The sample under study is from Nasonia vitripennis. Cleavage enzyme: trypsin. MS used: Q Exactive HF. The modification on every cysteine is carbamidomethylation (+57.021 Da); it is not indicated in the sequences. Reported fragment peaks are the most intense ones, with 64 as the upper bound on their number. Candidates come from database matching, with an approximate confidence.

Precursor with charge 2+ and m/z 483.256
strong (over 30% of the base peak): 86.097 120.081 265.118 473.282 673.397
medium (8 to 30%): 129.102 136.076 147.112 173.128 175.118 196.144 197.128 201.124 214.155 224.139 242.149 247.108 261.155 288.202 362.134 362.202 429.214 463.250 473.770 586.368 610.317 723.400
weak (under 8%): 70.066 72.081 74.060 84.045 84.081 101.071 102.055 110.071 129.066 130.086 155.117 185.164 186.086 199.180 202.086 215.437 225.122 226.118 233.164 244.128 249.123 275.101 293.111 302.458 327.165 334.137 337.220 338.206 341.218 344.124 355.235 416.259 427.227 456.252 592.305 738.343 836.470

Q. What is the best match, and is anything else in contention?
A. EYSLGQLR
Posterior probability: 99%
Not ruled out: none

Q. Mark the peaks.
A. 84.045 E-H2O immonium, 86.097 L/I immonium, 101.071 Q immonium, 102.055 a(1), 136.076 Y immonium, 173.128 int. SL-CO, 175.118 y(1), 186.086 int. GQ, 201.124 int. SL, 265.118 a(2), 275.101 b(2)-H2O, 288.202 y(2), 293.111 b(2), 362.134 b(3)-H2O, 416.259 y(3), 456.252 y(4)-NH3, 473.282 y(4), 586.368 y(5), 673.397 y(6), 836.470 y(7)
Probably mixed in: QLLFTTNK, charge 2, m/z 482.78; its peaks: 147.112 y(1), 242.149 b(2), 261.155 y(2), 355.235 b(3), 362.202 y(3), 463.250 y(4), 610.317 y(5), 723.400 y(6)